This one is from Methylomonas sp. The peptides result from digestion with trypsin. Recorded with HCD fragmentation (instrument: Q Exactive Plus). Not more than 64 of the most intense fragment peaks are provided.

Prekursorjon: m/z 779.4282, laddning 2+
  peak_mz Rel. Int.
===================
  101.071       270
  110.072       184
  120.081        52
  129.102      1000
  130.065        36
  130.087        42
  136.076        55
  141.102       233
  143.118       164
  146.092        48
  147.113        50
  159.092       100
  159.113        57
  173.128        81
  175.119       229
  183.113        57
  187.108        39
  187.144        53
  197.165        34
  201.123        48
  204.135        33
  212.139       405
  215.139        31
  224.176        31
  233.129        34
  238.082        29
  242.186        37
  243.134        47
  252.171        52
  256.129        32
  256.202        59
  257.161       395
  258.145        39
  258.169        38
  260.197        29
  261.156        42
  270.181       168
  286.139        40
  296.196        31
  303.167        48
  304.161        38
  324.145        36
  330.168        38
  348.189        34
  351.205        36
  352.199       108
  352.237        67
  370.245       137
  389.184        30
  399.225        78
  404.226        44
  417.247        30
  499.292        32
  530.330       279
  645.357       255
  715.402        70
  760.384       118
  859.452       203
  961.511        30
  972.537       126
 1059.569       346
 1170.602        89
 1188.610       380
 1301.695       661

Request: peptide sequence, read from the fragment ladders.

Since the precursor at m/z 779.4282 has charge 2+, its neutral mass is 1556.842 Da.

y ions read from the C-terminal end; the starting point is water plus a proton (19.018):
y1 175.119: +156.101 = R
y2 304.161: +129.042 = E
y3 417.247: +113.086 = L/I
y4 530.330: +113.083 = L/I
y5 645.357: +115.027 = D
y6 760.384: +115.027 = D
y7 859.452: +99.068 = V
y8 972.537: +113.085 = L/I
y9 1059.569: +87.032 = S
y10 1188.610: +129.041 = E
y11 1301.695: +113.085 = L/I
Subtracting the last y ion from MH+: 256.15 = possibly K + Q (order not shown)

Reading the b ions from the N-terminus, with a proton (1.007) as the start:
b2 257.161: +256.154 = possibly K + Q (order not shown)
b3 370.245: +113.084 = L/I
b4 499.292: +129.047 = E

Putting the steps together: <gap 256.154>LESLVDDLLER. This is not a full sequence. L stands for leucine or isoleucine, which have the same mass.

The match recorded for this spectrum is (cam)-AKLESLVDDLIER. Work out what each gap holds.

256.154 Da is (cam)-AK, whose residues add up to 256.154.
The whole peptide comes to 1556.841 Da, against 1556.842 measured.

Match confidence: strong
Explained peaks:
a1	101.07
internal SL-CO	173.13
y1	175.12
internal SL-H2O	183.11
internal SL	201.12
internal LE-CO	215.14
internal KL	242.19
internal LE	243.13
b2	257.16
y2	304.16
internal LES	330.17
b3-H2O	352.24
b3	370.25
y3	417.25
b4	499.29
y4	530.33
y5	645.36
y12++	715.40
y6	760.38
y7	859.45
y8	972.54
y9	1059.57
y10-H2O	1170.60
y10	1188.61
y11	1301.70